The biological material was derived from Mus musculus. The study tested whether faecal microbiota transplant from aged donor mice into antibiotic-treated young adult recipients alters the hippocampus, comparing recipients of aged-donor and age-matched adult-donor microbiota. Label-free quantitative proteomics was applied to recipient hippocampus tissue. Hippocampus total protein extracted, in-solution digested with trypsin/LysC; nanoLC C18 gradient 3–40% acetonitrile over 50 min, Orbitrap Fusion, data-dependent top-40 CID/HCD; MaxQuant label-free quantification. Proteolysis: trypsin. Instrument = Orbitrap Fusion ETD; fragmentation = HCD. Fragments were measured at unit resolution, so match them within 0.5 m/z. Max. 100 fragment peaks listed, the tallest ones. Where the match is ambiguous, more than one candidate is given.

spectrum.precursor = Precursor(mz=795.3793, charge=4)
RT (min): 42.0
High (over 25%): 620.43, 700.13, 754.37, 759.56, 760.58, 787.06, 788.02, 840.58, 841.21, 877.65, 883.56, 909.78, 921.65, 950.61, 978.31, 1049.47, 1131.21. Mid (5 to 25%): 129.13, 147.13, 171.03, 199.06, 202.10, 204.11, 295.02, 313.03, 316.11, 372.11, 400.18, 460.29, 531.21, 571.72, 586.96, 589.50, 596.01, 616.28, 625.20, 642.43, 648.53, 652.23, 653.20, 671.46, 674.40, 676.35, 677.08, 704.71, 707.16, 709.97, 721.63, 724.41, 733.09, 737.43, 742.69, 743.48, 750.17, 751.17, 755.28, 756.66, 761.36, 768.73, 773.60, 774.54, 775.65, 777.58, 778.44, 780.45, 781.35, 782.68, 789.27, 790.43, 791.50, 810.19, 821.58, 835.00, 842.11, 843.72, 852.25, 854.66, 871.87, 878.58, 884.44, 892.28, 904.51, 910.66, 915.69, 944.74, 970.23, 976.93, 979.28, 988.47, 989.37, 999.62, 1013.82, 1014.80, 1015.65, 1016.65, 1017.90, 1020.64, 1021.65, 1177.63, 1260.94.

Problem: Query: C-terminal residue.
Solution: Lysine, i.e. K.

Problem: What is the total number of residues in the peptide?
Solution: Length: 29 residues.

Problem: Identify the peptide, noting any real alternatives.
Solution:
1. ESNSNQC[Carbamidomethyl]VYAAHNSVVIDEC[Carbamidomethyl]KVTLAANGK (prob. 99%)

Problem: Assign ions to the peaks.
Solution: y1 = 147.13; y2 = 204.11; y5 = 460.29; y7 = 674.40; y8 = 773.60; y11^2+ = 596.01; y13^2+ = 709.97; y14^2+ = 759.56; y17^2+ = 909.78; y18^2+ = 978.31; y19^2+ = 1013.82; y20^3+ = 700.13; y21^3+ = 754.37; y22^3+ = 787.06; y23^3+ = 840.58; y26^3+ = 950.61; y1-18 = 129.13; b2-18 = 199.06; b3-18 = 313.03; b4-18 = 400.18; y24^3+ or y9-18 = 883.56; y8 isotope = 774.54

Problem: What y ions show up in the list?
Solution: y1, y2, y5, y7, y8, y11, y13, y14, y17, y18, y19, y20, y21, y22, y23 and y26.

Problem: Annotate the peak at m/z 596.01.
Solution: m/z 596.01 is labelled y11^2+, which refers to the last 11 residues (ECKVTLAANGK), charge 2+.

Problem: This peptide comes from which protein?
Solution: Excitatory amino acid transporter 2 (Slc1a2, P43006), residues 529 to 557.